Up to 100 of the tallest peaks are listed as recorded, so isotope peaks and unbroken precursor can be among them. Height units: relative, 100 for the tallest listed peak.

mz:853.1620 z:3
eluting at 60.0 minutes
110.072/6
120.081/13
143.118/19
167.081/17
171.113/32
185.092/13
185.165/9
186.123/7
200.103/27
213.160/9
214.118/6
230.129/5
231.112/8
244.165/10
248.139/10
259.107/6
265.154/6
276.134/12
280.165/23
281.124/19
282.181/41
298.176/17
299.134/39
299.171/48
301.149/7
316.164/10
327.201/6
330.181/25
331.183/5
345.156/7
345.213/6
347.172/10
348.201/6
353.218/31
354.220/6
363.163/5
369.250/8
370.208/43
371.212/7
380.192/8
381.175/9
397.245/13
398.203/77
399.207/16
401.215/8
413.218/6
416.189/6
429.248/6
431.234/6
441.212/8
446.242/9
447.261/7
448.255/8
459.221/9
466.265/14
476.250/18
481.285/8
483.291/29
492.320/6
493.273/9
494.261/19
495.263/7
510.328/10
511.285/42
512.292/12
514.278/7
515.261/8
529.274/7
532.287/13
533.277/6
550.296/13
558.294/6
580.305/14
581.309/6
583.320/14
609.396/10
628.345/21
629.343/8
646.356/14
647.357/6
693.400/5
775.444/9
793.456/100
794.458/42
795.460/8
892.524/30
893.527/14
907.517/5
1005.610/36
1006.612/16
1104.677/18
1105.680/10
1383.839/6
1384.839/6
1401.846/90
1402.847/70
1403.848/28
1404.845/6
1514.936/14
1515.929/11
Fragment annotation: immonium H 110.072, immonium F 120.081, a2 143.118, b2 171.113, y2 244.165, SLP-H2O internal 280.165, PSN-H2O internal 281.124, SLP internal 298.176, PSN internal 299.134, b3 299.171, SNV internal 301.149, y3-H2O 327.201, QFS-H2O internal 345.156, y3 345.213, AQF internal 347.172, PLH internal 348.201, QFS internal 363.163, VLPS internal 397.245, PSNV internal 398.203, PSNV internal isotope 399.207, b4 446.242, QFSL internal 476.250, PSLVL internal 510.328, PSNVL internal 511.285, PSNVL internal isotope 512.292, b5-H2O 515.261, b5 533.277, PLHTT internal 550.296, y5 583.320, PSLVLV internal 609.396, b6-H2O 628.345, b6-H2O isotope 629.343, b6 646.356, b6 isotope 647.357, y7-H2O 775.444, y7 793.456, y7 isotope 794.458, y7 2nd isotope 795.460, y8 892.524, y8 isotope 893.527, y9 1005.610, y9 isotope 1006.612, y10 1104.677, y10 isotope 1105.680, y13-H2O 1383.839, y13-H2O isotope 1384.839, y13 1401.846, y13 isotope 1402.847, y13 2nd isotope 1403.848, y13 3rd isotope 1404.845, y14 1514.936, y14 isotope 1515.929
Proposed peptide: VAQFSLPSNVLPSLVLVPLHTTPK 99%
Mods: none
Molecular formula: C120H197N29O32
Monoisotopic mass: 2556.4679 Da
Precursor mass error: -1.5 ppm
Intensity explained: 66%
Bond coverage: 14 of 23
Source protein: Deoxyribonuclease-1-like 1 (DNASE1L1, P49184)
Residues: 129-152
Measured neutral mass: 2556.464 Da
Order not fixed by the main ion series: V1-A2, P7-V10, P12-L14, P18-L19, H20-T21, P23-K24

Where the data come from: Source organism: Homo sapiens. The technique used to fragment the peptides was HCD.